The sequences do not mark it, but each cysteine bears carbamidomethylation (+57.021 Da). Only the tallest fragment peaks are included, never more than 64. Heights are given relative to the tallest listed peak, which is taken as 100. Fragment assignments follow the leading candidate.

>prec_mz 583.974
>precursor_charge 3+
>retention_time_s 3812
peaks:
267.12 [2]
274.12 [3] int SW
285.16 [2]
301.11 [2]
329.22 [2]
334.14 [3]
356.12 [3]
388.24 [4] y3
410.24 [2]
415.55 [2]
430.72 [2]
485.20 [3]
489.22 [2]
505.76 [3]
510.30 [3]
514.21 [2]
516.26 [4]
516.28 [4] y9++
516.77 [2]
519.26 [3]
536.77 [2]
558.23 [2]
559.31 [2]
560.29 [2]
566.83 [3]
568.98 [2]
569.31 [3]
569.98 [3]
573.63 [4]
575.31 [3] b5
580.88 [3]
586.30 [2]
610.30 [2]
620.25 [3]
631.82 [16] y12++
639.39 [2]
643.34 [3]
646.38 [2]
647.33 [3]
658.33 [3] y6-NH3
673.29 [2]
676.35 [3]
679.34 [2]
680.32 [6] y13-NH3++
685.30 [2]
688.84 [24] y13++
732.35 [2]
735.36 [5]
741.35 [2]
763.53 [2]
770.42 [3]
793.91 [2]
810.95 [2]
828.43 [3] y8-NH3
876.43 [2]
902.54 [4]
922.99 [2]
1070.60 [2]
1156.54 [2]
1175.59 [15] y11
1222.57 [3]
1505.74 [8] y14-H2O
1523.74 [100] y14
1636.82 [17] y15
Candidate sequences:
1. LLFNSGSWAVGTEGRR	probable
Calculated monoisotopic mass: 1748.8958 Da
Intensity explained: 61%
Precursor neutral mass: 1748.900 Da
Order not shown by the fragments: G6-S7, W8-E13, G14-R16

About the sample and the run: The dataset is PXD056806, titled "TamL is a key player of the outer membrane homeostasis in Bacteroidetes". Origin (species): Flavobacterium johnsoniae. Sample details: medium: CYE medium. The enzyme used for digestion was trypsin. The instrument used was timsTOF Pro.